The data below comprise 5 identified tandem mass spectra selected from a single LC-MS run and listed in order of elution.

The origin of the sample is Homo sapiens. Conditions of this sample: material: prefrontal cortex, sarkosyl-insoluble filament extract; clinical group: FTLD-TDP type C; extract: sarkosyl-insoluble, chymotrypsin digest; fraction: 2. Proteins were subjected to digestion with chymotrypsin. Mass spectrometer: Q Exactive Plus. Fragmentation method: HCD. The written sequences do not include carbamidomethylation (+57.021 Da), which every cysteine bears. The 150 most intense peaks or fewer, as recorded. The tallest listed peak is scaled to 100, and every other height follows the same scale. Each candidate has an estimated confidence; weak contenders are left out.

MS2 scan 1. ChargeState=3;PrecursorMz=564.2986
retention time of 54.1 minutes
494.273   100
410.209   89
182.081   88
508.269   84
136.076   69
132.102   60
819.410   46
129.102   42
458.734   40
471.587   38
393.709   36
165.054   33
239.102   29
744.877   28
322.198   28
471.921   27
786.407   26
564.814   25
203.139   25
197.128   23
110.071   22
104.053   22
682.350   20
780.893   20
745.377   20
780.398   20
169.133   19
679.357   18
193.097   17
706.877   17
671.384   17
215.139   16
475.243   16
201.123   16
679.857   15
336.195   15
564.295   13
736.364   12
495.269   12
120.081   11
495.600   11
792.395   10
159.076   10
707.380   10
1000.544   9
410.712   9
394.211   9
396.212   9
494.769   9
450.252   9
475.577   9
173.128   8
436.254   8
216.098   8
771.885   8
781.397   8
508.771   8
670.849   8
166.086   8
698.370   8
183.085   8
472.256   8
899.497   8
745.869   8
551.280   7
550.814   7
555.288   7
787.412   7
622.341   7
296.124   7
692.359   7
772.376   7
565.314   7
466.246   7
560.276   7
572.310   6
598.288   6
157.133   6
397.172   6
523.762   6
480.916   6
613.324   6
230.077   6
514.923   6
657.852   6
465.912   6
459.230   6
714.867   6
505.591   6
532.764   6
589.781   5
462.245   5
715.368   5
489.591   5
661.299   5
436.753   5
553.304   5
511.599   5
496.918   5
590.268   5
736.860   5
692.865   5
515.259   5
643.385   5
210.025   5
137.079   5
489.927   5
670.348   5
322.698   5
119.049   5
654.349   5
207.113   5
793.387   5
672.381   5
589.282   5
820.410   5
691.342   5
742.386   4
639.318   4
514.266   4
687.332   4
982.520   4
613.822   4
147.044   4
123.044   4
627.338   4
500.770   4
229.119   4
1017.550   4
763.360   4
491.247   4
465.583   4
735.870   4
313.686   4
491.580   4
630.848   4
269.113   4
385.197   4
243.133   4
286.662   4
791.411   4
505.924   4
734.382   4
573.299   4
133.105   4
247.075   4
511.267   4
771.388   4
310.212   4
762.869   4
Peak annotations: 132.102 y1+, 203.139 y2+, 691.342 y6+, 792.395 y7+, 639.318 y12++, 572.310 b5+, 286.662 b5++, 671.384 b6+, 336.195 b6++, 786.407 b7+, 393.709 b7++, 899.497 b8+, 450.252 b8++, 1000.544 b9+, 500.770 b9++, 622.341 b11++, 679.357 b12++, 744.877 b13++, 780.398 b14++, 551.280 y10-H2O++, 555.288 b5-NH3+, 654.349 b6-NH3+, 385.197 b7-NH3++, 982.520 b9-H2O+, 613.324 b11-H2O++, 670.348 b12-H2O++, 670.849 b12-NH3++, 735.870 b13-H2O++, 736.364 b13-NH3++, 771.388 b14-H2O++, 771.885 b14-NH3++, 643.385 a6+, 564.295 p+++, 104.053 imm. M, 133.105 y1+ isotope, 394.211 b7++ isotope, 613.822 b11-H2O++ isotope, 679.857 b12++ isotope, 736.860 b13-NH3++ isotope, 745.377 b13++ isotope, 780.893 b14++ isotope, 781.397 b14++ 2nd isotope, 787.412 b7+ isotope
Candidate: KRETGVDLTKDNMAL (near certain, 99%)
Mass error: +1.2 ppm
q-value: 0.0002
Taxon: Homo sapiens

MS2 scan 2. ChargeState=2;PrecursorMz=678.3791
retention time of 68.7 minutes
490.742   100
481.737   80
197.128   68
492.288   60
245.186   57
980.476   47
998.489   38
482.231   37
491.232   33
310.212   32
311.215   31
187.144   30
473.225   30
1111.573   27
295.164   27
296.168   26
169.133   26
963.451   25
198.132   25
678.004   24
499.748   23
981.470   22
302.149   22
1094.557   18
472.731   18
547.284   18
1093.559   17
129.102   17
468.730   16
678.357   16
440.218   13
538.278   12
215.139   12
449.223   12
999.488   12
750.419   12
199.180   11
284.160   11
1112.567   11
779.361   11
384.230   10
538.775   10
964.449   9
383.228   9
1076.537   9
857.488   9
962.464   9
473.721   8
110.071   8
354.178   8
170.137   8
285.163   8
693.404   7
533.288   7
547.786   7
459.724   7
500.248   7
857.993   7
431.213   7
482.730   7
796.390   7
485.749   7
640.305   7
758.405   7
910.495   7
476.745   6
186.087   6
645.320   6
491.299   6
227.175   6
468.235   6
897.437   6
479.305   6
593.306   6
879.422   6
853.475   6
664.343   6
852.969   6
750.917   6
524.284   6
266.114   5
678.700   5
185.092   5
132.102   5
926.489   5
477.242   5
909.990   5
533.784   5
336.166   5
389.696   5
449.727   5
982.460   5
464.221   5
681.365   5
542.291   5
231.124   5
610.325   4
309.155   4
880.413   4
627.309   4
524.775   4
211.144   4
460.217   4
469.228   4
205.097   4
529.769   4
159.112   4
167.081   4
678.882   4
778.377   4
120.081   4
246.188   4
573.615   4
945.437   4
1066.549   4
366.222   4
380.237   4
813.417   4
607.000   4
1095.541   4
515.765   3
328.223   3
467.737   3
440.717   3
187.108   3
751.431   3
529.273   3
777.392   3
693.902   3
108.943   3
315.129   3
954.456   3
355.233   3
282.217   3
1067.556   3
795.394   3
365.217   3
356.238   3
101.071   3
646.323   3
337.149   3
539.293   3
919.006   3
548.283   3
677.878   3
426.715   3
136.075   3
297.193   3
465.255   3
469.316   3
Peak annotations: 132.102 y1+, 245.186 y2+, 186.087 b2+, 354.178 b4+, 539.293 b6+, 610.325 b7+, 681.365 b8+, 796.390 b9+, 897.437 b10+, 449.223 b10++, 998.489 b11+, 499.748 b11++, 1111.573 b12+, 227.175 y2-H2O+, 266.114 b3-NH3+, 336.166 b4-H2O+, 337.149 b4-NH3+, 593.306 b7-NH3+, 664.343 b8-NH3+, 778.377 b9-H2O+, 779.361 b9-NH3+, 389.696 b9-H2O++, 879.422 b10-H2O+, 880.413 b10-NH3+, 440.218 b10-H2O++, 980.476 b11-H2O+, 490.742 b11-H2O++, 491.232 b11-NH3++, 1093.559 b12-H2O+, 1094.557 b12-NH3+, 547.284 b12-H2O++, 101.071 a1+, 297.193 int PAK, 310.212 int TII-H2O, 315.129 int GAAD, 328.223 int TII, 431.213 int DTTI, 246.188 y2+ isotope, 440.717 b10-H2O++ isotope, 449.727 b10++ isotope, 500.248 b11++ isotope, 547.786 b12-H2O++ isotope, 548.283 b12-H2O++ 2nd isotope, 999.488 b11+ isotope, 1112.567 b12+ isotope
Candidate: QGPAKGAADTTIIL (near certain, 99%)
Mass error: -1.5 ppm
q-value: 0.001
Taxon: Homo sapiens

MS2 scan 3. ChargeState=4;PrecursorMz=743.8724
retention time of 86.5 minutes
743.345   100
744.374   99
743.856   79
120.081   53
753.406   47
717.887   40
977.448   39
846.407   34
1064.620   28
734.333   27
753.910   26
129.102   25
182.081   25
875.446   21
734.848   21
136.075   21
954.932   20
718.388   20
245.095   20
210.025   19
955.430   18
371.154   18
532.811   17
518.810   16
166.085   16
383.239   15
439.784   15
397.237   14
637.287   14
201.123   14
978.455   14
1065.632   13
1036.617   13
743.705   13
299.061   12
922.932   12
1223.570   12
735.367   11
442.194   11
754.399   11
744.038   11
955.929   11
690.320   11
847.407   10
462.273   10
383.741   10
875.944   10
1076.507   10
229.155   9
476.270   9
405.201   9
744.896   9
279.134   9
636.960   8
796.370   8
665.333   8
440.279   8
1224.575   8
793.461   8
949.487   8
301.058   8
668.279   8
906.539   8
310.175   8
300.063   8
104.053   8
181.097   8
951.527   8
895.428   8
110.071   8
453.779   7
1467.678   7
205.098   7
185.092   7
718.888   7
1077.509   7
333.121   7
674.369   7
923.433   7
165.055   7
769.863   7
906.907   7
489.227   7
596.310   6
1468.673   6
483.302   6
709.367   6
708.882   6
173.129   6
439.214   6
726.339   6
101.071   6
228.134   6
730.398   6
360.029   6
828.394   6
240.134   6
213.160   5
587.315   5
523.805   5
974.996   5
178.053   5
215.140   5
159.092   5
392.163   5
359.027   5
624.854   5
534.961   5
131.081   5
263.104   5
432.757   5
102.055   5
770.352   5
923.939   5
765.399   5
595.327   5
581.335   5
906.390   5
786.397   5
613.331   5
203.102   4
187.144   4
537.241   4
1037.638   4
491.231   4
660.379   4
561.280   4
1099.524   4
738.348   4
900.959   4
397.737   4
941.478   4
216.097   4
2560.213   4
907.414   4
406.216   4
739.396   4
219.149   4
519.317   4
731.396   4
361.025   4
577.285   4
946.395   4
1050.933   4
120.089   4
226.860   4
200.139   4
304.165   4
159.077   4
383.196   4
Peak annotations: 182.081 y1+, 310.175 y2+, 439.214 y3+, 690.320 y5+, 846.407 y7+, 977.448 y8+, 489.227 y8++, 1076.507 y9+, 1223.570 y10+, 1467.678 y12+, 734.333 y12++, 769.863 y13++, 954.932 y17++, 636.960 y17+++, 793.461 b8+, 397.237 b8++, 906.539 b9+, 453.779 b9++, 1064.620 b11+, 532.811 b11++, 581.335 b12++, 624.854 b13++, 660.379 b14++, 717.887 b15++, 753.406 b16++, 534.961 b17+++, 875.446 b18++, 828.394 y7-H2O+, 922.932 y17-CH4SO++, 523.805 b11-H2O++, 708.882 b15-H2O++, 709.367 b15-NH3++, 1036.617 a11+, 131.081 int SA-CO, 159.077 int SA, 173.129 int IS-CO, 185.092 int PS, 200.139 int AK, 201.123 int IS, 213.160 int VI, 245.095 int PM(+15.99), 371.154 int PSAD, 392.163 int PM(+15.99)F, 442.194 int PSADA, 491.231 int PM(+15.99)FV, 101.071 imm. Q, 102.055 imm. E, 104.053 imm. M, 110.071 imm. H, 120.081 imm. F, 136.075 imm. Y, 397.737 b8++ isotope, 718.388 b15++ isotope, 718.888 b15++ 2nd isotope, 753.910 b16++ isotope, 847.407 y7+ isotope, 875.944 b18++ isotope, 923.433 y17-CH4SO++ isotope, 923.939 y17-CH4SO++ 2nd isotope, 955.430 y17++ isotope, 955.929 y17++ 2nd isotope, 978.455 y8+ isotope, 1065.632 b11+ isotope, 1077.509 y9+ isotope, 1224.575 y10+ isotope, 1468.673 y12+ isotope
Candidate: (-17.03)-QGGAKRVIISAPSADAPM(+15.99)FVMGVNHEKY (near certain, 99%)
Mass error: -2.7 ppm
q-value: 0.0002
Taxon: Homo sapiens

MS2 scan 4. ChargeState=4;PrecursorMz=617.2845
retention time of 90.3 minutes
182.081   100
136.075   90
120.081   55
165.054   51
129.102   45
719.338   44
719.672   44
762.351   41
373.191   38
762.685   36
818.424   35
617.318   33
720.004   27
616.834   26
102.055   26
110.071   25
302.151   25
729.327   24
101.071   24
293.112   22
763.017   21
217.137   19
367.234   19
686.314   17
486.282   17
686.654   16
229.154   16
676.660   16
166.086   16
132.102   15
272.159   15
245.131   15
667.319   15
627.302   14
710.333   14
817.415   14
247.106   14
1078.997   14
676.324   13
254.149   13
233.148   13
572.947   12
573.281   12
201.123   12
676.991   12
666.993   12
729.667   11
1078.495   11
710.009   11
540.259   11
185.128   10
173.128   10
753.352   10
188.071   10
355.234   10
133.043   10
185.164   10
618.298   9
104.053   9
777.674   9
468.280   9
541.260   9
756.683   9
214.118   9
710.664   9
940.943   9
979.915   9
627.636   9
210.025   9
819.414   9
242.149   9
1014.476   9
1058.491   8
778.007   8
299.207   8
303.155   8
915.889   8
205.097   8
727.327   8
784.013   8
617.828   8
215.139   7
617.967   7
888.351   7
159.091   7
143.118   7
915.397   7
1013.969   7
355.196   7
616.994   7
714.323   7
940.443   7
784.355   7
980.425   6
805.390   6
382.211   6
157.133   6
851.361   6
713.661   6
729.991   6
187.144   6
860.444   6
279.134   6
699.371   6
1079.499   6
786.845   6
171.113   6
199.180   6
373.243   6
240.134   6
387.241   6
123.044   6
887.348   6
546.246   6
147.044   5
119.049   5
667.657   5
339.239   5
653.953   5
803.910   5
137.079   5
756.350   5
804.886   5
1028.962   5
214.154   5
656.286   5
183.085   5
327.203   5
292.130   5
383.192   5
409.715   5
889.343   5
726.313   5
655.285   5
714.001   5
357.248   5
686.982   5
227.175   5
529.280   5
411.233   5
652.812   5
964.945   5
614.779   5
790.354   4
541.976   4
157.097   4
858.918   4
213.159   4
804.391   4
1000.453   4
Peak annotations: 182.081 y1+, 157.097 b2+, 214.118 b3+, 327.203 b4+, 699.371 b7+, 1058.491 b10+, 858.918 b15++, 572.947 b15+++, 940.443 b16++, 627.302 b16+++, 676.324 b17+++, 1078.495 b18++, 719.338 b18+++, 762.351 b19+++, 293.112 y2-H2O+, 129.102 a2+, 299.207 a4+, 102.055 imm. E, 110.071 imm. H, 120.081 imm. F, 136.075 imm. Y, 137.079 imm. Y isotope, 183.085 y1+ isotope, 573.281 b15+++ isotope, 627.636 b16+++ isotope, 676.660 b17+++ isotope, 676.991 b17+++ 2nd isotope, 719.672 b18+++ isotope, 720.004 b18+++ 2nd isotope, 762.685 b19+++ isotope, 763.017 b19+++ 2nd isotope, 940.943 b16++ isotope, 1078.997 b18++ isotope, 1079.499 b18++ 2nd isotope
Candidate: VGGIKEDTEEHHLRDYFEEY (very likely, 90%)
Mass error: -1.9 ppm
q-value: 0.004
Taxon: Homo sapiens

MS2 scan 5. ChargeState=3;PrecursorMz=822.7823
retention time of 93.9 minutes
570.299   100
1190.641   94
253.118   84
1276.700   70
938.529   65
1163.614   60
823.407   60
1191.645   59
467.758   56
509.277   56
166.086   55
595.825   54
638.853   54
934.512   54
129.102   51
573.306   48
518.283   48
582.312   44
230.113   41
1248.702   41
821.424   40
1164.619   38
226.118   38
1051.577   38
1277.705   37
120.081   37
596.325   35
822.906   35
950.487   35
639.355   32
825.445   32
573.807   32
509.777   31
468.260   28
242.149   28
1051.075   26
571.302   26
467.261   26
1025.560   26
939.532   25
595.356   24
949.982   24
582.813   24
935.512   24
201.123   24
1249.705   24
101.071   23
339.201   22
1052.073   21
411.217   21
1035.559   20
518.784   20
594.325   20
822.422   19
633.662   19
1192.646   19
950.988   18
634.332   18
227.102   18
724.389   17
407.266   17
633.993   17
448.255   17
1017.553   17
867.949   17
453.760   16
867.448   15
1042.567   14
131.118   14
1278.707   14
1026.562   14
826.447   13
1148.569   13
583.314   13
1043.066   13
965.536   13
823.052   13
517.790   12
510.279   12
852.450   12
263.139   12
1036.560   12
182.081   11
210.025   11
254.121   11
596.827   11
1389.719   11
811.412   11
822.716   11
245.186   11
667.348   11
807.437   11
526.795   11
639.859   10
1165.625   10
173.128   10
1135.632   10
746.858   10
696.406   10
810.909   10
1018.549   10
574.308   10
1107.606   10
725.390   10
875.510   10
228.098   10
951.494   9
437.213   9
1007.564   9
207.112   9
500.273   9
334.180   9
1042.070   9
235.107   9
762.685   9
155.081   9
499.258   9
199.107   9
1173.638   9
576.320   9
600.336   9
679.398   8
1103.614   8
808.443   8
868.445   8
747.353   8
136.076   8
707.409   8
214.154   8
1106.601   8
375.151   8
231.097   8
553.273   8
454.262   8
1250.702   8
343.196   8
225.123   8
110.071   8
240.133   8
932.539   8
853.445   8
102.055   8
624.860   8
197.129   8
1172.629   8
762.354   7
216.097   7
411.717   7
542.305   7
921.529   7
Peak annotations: 166.086 y1+, 253.118 y2+, 724.389 y6+, 852.450 y7+, 965.536 y8+, 1190.641 y10+, 595.825 y10++, 499.258 b4+, 570.299 b5+, 667.348 b6+, 334.180 b6++, 411.217 b8++, 934.512 b9+, 467.758 b9++, 1035.559 b10+, 518.283 b10++, 1163.614 b11+, 582.312 b11++, 1276.700 b12+, 638.853 b12++, 1051.075 b19++, 1107.606 b20++, 235.107 y2-H2O+, 1172.629 y10-H2O+, 1025.560 y19-NH3++, 1103.614 y20-NH3++, 553.273 b5-NH3+, 1017.553 b10-H2O+, 509.277 b10-H2O++, 573.306 b11-H2O++, 1042.070 b19-H2O++, 1042.567 b19-NH3++, 101.071 a1+, 216.097 a2+, 542.305 a5+, 639.355 a6+, 1007.564 a10+, 1248.702 a12+, 155.081 int PG, 173.128 int IS-CO, 201.123 int IS, 214.154 int QI-CO, 226.118 int PQ, 230.113 int TQ, 231.097 int TE, 242.149 int QI, 339.201 int QIP, 343.196 int LTQ, 467.261 int QIPQ, 594.325 int PPGLTQ, 595.356 int PQIQK, 696.406 int PQIQKT, 102.055 imm. E, 120.081 imm. F, 254.121 y2+ isotope, 411.717 b8++ isotope, 468.260 b9++ isotope, 509.777 b10-H2O++ isotope, 510.279 b10-H2O++ 2nd isotope, 518.784 b10++ isotope, 571.302 b5+ isotope, 573.807 b11-H2O++ isotope, 574.308 b11-H2O++ 2nd isotope, 582.813 b11++ isotope, 583.314 b11++ 2nd isotope, 596.325 y10++ isotope, 596.827 y10++ 2nd isotope, 725.390 y6+ isotope, 935.512 b9+ isotope, 1018.549 b10-H2O+ isotope, 1036.560 b10+ isotope, 1043.066 b19-NH3++ isotope, 1051.577 b19++ isotope, 1052.073 b19++ 2nd isotope, 1164.619 b11+ isotope, 1165.625 b11+ 2nd isotope, 1173.638 y10-H2O+ isotope, 1191.645 y10+ isotope, 1192.646 y10+ 2nd isotope, 1249.705 a12+ isotope, 1250.702 a12+ 2nd isotope, 1277.705 b12+ isotope, 1278.707 b12+ 2nd isotope
Candidate: QDRVAPPGLTQIPQIQKTEISF (near certain, 98%)
Mass error: -1.1 ppm
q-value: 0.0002
Taxon: Homo sapiens